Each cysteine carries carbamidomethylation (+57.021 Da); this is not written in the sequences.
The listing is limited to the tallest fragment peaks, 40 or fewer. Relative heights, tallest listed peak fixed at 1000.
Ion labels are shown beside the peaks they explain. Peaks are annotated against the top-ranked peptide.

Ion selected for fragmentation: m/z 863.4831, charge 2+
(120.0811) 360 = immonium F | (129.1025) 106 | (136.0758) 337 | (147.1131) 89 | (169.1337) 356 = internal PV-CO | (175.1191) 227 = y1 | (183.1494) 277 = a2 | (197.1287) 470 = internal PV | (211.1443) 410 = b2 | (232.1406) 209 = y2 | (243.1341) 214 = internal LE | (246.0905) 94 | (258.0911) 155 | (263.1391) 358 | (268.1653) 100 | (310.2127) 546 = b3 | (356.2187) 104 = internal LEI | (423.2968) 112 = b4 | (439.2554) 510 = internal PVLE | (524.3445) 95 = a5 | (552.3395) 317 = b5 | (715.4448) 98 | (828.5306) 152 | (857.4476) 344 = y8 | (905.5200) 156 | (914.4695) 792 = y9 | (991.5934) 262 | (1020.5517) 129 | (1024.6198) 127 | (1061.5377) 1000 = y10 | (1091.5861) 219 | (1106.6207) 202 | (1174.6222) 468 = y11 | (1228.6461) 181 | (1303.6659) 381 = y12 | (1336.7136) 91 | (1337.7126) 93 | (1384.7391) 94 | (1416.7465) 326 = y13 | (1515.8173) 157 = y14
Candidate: IPVLEIFGPTIQGEGR (0.99)
PTMs: none; Mass error: +3.2 ppm; Precursor neutral mass: 1724.952 Da; Stretches of unproven order: I1-P2, P9-E14

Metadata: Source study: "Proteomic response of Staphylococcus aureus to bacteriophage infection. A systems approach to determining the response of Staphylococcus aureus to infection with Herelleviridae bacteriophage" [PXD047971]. The sample originates from Staphylococcus aureus. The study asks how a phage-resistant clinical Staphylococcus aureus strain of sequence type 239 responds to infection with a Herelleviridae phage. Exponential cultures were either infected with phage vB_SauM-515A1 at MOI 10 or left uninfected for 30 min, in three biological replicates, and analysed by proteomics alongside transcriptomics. The proteins had been digested by trypsin. Instrument of acquisition: Q Exactive HF.